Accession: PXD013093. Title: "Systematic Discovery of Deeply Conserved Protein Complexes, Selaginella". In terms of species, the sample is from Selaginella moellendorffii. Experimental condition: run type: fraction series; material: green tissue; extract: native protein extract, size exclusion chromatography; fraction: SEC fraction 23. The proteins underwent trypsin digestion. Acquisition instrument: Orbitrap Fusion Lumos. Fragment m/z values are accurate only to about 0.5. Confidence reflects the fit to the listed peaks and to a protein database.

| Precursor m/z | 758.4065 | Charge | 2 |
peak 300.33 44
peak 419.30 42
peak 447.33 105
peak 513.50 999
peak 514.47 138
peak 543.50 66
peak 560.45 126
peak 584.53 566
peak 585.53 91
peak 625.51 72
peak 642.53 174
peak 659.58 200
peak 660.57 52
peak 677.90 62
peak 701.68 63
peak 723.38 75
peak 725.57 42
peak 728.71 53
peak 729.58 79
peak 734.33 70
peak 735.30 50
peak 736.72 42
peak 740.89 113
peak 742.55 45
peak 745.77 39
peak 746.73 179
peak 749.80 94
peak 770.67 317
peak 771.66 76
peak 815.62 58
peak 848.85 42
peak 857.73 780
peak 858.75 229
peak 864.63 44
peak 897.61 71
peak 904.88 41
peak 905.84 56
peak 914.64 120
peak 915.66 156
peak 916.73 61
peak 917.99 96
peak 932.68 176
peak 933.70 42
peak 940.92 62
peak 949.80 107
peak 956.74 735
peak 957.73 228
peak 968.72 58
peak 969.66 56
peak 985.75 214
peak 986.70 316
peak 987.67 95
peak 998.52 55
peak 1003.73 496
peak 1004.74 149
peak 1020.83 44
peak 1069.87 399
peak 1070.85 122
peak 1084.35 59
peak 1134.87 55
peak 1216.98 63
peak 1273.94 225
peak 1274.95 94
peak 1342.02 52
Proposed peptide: NQGFIVSWAPQLR
Match probability: 0.99
Next best: n/a
Mods: none; Chemical formula: C70H106N20O18; Monoisotopic mass: 1514.7994 Da; Intensity explained: 84%; Cleavages seen: 10 of 12; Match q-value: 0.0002; Measured neutral mass: 1514.798 Da; Residues the ladder does not order: P10-L12
Peak identities:
peak 300.33 44 b3
peak 419.30 42 n/a
peak 447.33 105 b4
peak 513.50 999 y4
peak 514.47 138 y4 13C
peak 543.50 66 b5-NH3
peak 560.45 126 b5
peak 584.53 566 y5
peak 585.53 91 y5 13C
peak 625.51 72 n/a
peak 642.53 174 b6-NH3
peak 659.58 200 b6
peak 660.57 52 b6 13C
peak 677.90 62 n/a
peak 701.68 63 y12++
peak 723.38 75 n/a
peak 725.57 42 n/a
peak 728.71 53 b7-H2O
peak 729.58 79 b7-NH3
peak 734.33 70 n/a
peak 735.30 50 n/a
peak 736.72 42 n/a
peak 740.89 113 n/a
peak 742.55 45 n/a
peak 745.77 39 n/a
peak 746.73 179 b7
peak 749.80 94 precursor-H2O++
peak 770.67 317 y6
peak 771.66 76 y6 13C
peak 815.62 58 n/a
peak 848.85 42 n/a
peak 857.73 780 y7
peak 858.75 229 y7 13C
peak 864.63 44 n/a
peak 897.61 71 n/a
peak 904.88 41 n/a
peak 905.84 56 n/a
peak 914.64 120 b8-H2O
peak 915.66 156 b8-NH3
peak 916.73 61 b8-NH3 13C
peak 917.99 96 n/a
peak 932.68 176 b8
peak 933.70 42 b8 13C
peak 940.92 62 n/a
peak 949.80 107 n/a
peak 956.74 735 y8
peak 957.73 228 y8 13C
peak 968.72 58 n/a
peak 969.66 56 n/a
peak 985.75 214 b9-H2O
peak 986.70 316 b9-NH3
peak 987.67 95 b9-NH3 13C
peak 998.52 55 n/a
peak 1003.73 496 b9
peak 1004.74 149 b9 13C
peak 1020.83 44 n/a
peak 1069.87 399 y9
peak 1070.85 122 y9 13C
peak 1084.35 59 n/a
peak 1134.87 55 n/a
peak 1216.98 63 y10
peak 1273.94 225 y11
peak 1274.95 94 y11 13C
peak 1342.02 52 b12